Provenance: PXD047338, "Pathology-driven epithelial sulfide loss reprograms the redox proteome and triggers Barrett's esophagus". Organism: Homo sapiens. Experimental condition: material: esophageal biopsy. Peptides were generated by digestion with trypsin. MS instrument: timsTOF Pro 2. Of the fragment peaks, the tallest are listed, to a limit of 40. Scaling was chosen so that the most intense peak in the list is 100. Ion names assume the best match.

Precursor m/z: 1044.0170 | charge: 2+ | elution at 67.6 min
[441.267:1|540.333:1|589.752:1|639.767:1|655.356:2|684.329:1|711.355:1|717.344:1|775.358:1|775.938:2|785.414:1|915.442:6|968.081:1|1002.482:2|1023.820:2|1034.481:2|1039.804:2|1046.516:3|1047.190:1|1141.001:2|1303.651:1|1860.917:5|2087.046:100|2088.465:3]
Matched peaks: {"915.442": "y7", "1002.482": "y8", "1303.651": "y11", "1860.917": "y16", "441.267": "b4", "540.333": "b5", "655.356": "b6", "2087.046": "p"}
Top hit: LLVDVDESTLSPEEQKER (prob. 90%)
Modified residues: none
Formula: C88H147N23O35
Monoisotopic mass: 2086.0430 Da
Matched intensity: 82%
Bond coverage: 7 of 17
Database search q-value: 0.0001
Source protein: Splicing factor 3B subunit 1 (SF3B1, O75533)
Species: Homo sapiens